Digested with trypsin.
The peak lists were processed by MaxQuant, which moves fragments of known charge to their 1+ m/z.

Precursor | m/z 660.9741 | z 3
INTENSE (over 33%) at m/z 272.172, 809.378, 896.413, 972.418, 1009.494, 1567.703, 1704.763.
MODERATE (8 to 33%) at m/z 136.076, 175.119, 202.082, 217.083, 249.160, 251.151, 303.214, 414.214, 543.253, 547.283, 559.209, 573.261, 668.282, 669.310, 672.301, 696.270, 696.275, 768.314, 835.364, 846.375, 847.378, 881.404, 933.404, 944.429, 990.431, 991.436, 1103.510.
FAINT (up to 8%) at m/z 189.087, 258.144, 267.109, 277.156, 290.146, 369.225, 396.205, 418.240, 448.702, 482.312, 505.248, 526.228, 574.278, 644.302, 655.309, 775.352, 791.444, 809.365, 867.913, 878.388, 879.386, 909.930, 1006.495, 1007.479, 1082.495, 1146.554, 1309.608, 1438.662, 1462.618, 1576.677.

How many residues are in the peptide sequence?
Peptide length = 15 residues.

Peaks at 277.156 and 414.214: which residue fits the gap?
The spacing comes out at 137.058. That corresponds to histidine (H), residue mass 137.059.

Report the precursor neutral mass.
In daltons, 1979.900, from (m/z − 1.00728) × 3.

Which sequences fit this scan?
YLHEEYHLSFDEDRK
Match confidence: near certain

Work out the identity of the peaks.
136.076 immonium Y, 249.160 a2, 251.151 int LH, 267.109 int HE, 277.156 b2, 303.214 y2, 396.205 b3-H2O, 414.214 b3, 418.240 y3, 448.702 y7(2+), 505.248 y8(2+), 543.253 b4, 547.283 y4, 644.302 y5-H2O, 655.309 y10(2+), 672.301 b5, 775.352 y12-H2O(2+), 809.378 y6, 835.364 b6, 878.388 y7-H2O, 879.386 y7-NH3, 896.413 y7, 944.429 a7, 972.418 b7, 1009.494 y8, 1146.554 y9, 1309.608 y10, 1438.662 y11, 1567.703 y12, 1704.763 y13

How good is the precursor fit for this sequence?
The deviation from the calculated m/z of 660.9744 is -0.4 ppm.

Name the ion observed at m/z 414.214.
The ion at m/z 414.214 is b3, corresponding to the first 3 residues (YLH), charge 1+.